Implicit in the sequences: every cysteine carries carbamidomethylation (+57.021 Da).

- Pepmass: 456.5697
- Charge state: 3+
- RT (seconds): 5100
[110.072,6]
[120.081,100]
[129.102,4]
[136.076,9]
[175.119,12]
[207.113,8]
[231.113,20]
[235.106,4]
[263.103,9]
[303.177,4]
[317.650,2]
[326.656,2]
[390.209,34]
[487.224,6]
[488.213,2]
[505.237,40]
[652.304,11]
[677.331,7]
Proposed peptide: YANRFHLYQR 0.90
Molecular formula: C63H90N20O15; Cleavages seen: 3 of 9; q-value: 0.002; Protein's organism: Pseudomonas putida; Measured neutral mass: 1366.687 Da; Order taken from the database: Y1-A2, N3-Y8
Peak annotations: y1 +R 175.119 | y2 +Q 303.177 | b2 +YA 235.106 | a2 207.113 | Imm-H 110.072 | Imm-F 120.081 | Imm-Y 136.076

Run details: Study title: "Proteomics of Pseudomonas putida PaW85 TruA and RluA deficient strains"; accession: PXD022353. The sample originates from Pseudomonas putida KT2440. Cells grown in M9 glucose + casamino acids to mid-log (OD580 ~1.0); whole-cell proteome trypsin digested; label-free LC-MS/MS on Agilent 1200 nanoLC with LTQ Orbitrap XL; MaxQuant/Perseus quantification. Protease used: trypsin. Instrument for these spectra: LTQ Orbitrap XL.